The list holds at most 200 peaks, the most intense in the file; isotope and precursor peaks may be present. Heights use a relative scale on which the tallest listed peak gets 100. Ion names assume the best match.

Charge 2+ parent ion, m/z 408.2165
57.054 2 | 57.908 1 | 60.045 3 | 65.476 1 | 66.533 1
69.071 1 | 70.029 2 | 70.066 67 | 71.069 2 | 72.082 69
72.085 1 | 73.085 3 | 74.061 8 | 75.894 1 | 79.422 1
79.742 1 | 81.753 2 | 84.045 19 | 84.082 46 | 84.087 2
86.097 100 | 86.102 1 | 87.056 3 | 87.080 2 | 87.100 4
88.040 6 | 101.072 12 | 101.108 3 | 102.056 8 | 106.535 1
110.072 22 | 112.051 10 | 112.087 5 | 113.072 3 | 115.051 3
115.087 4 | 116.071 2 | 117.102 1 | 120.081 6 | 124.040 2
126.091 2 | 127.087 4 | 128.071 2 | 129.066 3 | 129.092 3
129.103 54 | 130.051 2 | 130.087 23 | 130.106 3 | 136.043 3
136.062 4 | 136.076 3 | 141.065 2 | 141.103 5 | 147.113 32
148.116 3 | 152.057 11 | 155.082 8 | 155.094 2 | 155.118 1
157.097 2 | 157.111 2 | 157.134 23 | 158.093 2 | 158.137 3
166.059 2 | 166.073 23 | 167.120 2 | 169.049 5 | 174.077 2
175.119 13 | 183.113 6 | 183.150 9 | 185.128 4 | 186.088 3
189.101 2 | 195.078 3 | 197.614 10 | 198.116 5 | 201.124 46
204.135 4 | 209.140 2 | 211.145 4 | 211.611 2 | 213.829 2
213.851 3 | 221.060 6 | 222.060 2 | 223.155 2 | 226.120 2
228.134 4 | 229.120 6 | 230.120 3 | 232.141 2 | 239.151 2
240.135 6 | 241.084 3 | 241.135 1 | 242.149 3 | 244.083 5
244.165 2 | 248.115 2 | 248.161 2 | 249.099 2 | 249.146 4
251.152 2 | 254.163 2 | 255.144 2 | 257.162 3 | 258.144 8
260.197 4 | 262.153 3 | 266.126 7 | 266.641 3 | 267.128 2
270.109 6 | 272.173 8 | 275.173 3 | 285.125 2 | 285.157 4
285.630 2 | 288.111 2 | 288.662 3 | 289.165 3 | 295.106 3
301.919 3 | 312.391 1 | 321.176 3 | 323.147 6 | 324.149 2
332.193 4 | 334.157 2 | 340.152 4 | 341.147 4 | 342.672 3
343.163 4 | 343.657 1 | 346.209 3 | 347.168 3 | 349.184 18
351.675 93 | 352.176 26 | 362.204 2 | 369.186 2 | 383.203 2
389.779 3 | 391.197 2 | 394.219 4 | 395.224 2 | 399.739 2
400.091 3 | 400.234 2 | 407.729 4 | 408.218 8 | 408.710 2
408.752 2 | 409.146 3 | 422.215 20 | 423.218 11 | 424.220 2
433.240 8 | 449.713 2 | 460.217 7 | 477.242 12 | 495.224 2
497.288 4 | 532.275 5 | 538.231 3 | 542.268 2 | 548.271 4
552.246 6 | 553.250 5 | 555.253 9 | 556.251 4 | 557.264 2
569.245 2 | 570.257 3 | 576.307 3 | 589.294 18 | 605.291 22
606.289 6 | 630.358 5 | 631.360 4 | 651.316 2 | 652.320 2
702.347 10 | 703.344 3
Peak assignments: 147.113: y1 +K, 275.173: y2 +Q, 362.204: y3 +S, 433.240: y4 +A, 548.271: y5 +D, 605.291: y6 +G, 702.347: y7 +P, 351.675: y7++, 211.145: b2 +LP, 129.103: y1-H2O, 130.087: y1-NH3, 257.162: y2-H2O, 258.144: y2-NH3, 266.126: y5-NH3++, 342.672: y7-H2O++, 343.163: y7-NH3++, 651.316: b7-H2O, 183.150: a2, 408.218: precursor++, 270.109: int(PGD), 341.147: int(PGDA), 60.045: immonium S, 70.066: immonium P, 84.045: immonium Q-NH3, 84.082: immonium K-NH3, 86.097: immonium L/I, 88.040: immonium D, 101.072: immonium Q, 101.108: immonium K, 71.069: immonium P isotope, 130.106: y1-H2O isotope, 148.116: y1 isotope, 352.176: y7++ isotope, 606.289: y6 isotope
Assignment: LPGDASQK (prob. 99%)
Modifications: none
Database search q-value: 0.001

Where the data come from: Species sampled: Homo sapiens. Digestion: trypsin. The method of fragmentation was HCD.